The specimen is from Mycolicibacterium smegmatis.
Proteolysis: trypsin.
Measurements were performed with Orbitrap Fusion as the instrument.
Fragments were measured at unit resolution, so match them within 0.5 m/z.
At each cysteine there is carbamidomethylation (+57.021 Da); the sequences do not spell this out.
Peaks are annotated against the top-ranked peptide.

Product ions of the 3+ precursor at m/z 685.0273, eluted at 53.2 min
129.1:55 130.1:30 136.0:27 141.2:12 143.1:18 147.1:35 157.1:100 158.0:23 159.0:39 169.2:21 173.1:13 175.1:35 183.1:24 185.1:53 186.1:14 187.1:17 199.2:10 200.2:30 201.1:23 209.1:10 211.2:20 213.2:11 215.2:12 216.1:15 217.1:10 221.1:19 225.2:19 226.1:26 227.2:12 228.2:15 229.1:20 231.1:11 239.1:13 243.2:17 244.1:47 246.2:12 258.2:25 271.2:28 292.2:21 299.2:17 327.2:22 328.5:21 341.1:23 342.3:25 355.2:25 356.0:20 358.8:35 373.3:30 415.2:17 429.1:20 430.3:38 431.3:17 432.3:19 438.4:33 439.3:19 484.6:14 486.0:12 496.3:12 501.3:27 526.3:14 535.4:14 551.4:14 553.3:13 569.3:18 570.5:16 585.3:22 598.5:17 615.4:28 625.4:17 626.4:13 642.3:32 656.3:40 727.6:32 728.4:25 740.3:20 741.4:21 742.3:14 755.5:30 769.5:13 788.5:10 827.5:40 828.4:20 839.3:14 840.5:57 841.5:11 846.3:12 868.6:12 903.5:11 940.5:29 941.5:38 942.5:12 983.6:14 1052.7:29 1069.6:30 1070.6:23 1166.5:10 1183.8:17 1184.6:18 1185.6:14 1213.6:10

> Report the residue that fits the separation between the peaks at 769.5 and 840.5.
Measured gap 71.0 versus residue mass 71.0: a match to alanine (A).

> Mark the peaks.
129.1 a1, 157.1 y1-H2O, 175.1 y1, 200.2 a2, 211.2 b2-NH3, 228.2 b2, 258.2 y2-H2O, 327.2 b3, 432.3 y4, 569.3 y5, 585.3 b5, 642.3 b6, 656.3 y6, 755.5 b7, 769.5 y7, 840.5 y8, 841.5 y8 iso1, 868.6 b8, 983.6 b9, 1213.6 b11

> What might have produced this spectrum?
- RAVEEGILDTEALSHVGTR, firm

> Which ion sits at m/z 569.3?
m/z 569.3 represents y5, namely the last 5 residues (HVGTR), charge 1+.